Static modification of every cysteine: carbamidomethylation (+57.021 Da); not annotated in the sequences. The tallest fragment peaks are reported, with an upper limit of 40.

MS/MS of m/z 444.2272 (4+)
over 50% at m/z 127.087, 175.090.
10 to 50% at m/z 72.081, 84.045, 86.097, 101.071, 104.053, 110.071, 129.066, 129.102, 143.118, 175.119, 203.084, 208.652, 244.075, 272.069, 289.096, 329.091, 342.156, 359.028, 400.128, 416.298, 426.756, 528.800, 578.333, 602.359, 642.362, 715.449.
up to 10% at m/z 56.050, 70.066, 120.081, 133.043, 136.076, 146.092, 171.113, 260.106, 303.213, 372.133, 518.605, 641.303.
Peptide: AMQCGAVGFHLADLKR, 0.99
PTMs: only the fixed ones
Formula: C76H124N24O21S2
Precursor error: -1.0 ppm
Intensity explained: 73%
Backbone bonds with an ion: 10 of 15
Protein match: Argininosuccinate synthase (CNAG_00930, J9VRF4)
Stretches of unproven order: A1-M2, Q3-C4, G5-A6, G8-F9, A12-D13
Explained peaks: 175.119 (y1+), 303.213 (y2+), 416.298 (y3+), 208.652 (y3++), 602.359 (y5+), 715.449 (y6+), 426.756 (y7++), 528.800 (y9++), 578.333 (y10++), 642.362 (y12++), 203.084 (b2+), 175.090 (a2+), 129.066 (internal-GA), 143.118 (internal-AV-CO), 171.113 (internal-AV), 260.106 (internal-MQ), 289.096 (internal-QC), 342.156 (internal-GFH), 72.081 (imm. V), 84.045 (imm. Q-NH3), 86.097 (imm. L/I), 101.071 (imm. Q), 104.053 (imm. M), 110.071 (imm. H), 120.081 (imm. F), 133.043 (imm. C(cam))

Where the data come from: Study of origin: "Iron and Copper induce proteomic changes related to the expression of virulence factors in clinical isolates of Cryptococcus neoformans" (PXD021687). The sample material stems from Cryptococcus neoformans VNI. Conditions of this sample: strain: clinical isolate 2807 (VNI); material: cytoplasmic protein extract of yeast cells; medium: minimal medium. Digest: trypsin. Analysis was carried out on Q Exactive HF.